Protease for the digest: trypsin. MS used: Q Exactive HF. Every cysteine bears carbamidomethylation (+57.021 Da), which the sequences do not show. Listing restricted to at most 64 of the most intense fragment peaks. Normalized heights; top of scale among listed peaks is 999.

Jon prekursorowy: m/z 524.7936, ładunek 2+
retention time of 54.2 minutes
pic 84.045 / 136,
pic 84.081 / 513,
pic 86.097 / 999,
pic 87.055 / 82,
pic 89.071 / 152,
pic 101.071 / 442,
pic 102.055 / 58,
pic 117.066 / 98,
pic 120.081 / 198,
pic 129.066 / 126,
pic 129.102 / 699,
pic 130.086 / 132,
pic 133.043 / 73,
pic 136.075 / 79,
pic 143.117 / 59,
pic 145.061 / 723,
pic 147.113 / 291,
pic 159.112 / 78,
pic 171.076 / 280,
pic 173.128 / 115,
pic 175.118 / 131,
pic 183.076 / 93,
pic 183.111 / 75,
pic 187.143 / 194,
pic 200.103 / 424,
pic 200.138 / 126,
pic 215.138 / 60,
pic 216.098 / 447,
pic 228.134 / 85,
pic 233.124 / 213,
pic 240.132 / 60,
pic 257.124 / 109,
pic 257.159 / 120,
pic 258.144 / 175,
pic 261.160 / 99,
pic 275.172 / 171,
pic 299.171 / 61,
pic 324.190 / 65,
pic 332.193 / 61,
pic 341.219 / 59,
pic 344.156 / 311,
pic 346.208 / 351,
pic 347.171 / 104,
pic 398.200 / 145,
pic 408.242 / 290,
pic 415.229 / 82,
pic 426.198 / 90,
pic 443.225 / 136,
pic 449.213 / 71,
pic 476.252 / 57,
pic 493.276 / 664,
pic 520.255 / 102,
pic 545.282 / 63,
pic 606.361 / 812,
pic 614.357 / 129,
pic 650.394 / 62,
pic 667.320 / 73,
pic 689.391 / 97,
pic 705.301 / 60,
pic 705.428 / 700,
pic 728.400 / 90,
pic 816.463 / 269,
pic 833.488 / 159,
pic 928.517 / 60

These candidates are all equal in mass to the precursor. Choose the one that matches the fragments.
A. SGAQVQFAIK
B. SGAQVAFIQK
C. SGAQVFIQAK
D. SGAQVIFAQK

Answer: D
Matched b and y ions by option: 8 for A, 9 for B, 9 for C and 11 for D.

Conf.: 0.99
What each peak is: 147.113 (y1 +K), 275.172 (y2 +Q), 346.208 (y3 +A), 493.276 (y4 +F), 606.361 (y5 +I), 705.428 (y6 +V), 833.488 (y7 +Q), 145.061 (b2 +SG), 216.098 (b3 +A), 344.156 (b4 +Q), 443.225 (b5 +V), 129.102 (y1-18), 130.086 (y1-17), 257.159 (y2-18), 258.144 (y2-17), 476.252 (y4-17), 816.463 (y7-17), 426.198 (b5-17), 117.066 (a2), 415.229 (a5), 129.066 (GA internal), 200.103 (AQ internal), 200.138 (QV-28 internal), 228.134 (QV internal), 257.124 (GAQ internal), 261.160 (IF internal), 299.171 (AQV internal), 341.219 (QVI internal), 347.171 (FAQ internal), 84.045 (immonium Q-17), 84.081 (immonium K-17), 86.097 (immonium L/I), 101.071 (immonium Q), 120.081 (immonium F)